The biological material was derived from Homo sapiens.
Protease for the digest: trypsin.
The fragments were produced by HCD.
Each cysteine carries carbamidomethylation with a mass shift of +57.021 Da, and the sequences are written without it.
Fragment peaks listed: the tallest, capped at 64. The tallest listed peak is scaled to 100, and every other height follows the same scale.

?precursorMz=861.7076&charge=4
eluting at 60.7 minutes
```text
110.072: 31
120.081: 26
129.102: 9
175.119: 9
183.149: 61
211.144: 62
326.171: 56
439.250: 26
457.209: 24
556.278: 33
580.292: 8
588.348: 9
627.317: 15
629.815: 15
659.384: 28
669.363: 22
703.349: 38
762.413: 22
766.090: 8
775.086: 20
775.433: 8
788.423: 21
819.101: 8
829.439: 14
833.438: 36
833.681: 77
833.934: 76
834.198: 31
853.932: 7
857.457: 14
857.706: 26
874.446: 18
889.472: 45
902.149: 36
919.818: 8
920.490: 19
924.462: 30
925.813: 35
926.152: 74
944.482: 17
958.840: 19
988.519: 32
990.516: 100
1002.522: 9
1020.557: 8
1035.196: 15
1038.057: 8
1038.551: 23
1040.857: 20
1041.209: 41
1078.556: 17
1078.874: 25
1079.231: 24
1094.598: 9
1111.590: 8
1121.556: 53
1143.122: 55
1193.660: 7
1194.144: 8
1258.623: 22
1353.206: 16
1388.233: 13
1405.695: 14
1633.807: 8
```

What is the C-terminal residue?
Arginine [R].

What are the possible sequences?
IPLDMVAGFNTPLVKTIVEFHMTTEAQATIR
Reliability: secure, 99%

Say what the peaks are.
{"110.072": "immonium H", "120.081": "immonium F", "175.119": "y1", "183.149": "a2", "211.144": "b2", "326.171": "internal PLD", "439.250": "b4", "457.209": "internal PLDM", "556.278": "internal PLDMV", "588.348": "y5", "627.317": "internal PLDMVA", "629.815": "y11^2", "659.384": "y6", "669.363": "b6", "703.349": "y12^2", "762.413": "y20^3", "775.086": "b21^3", "788.423": "y7", "833.438": "y30^4", "833.681": "y30^4 M+1", "833.934": "y30^4 M+2", "857.457": "parent-NH3^4", "857.706": "parent-NH3^4 M+1", "889.472": "y8", "902.149": "y24^3", "924.462": "y16^2", "925.813": "y25^3", "926.152": "y25^3 M+1", "944.482": "b9", "958.840": "y26^3", "988.519": "y17^2", "990.516": "y9", "1002.522": "y27^3", "1038.057": "y18^2", "1040.857": "y28^3", "1078.556": "y29^3", "1094.598": "y19^2", "1121.556": "y10", "1143.122": "y20^2", "1193.660": "y21^2", "1258.623": "y11", "1388.233": "y25^2", "1405.695": "y12", "1633.807": "y14"}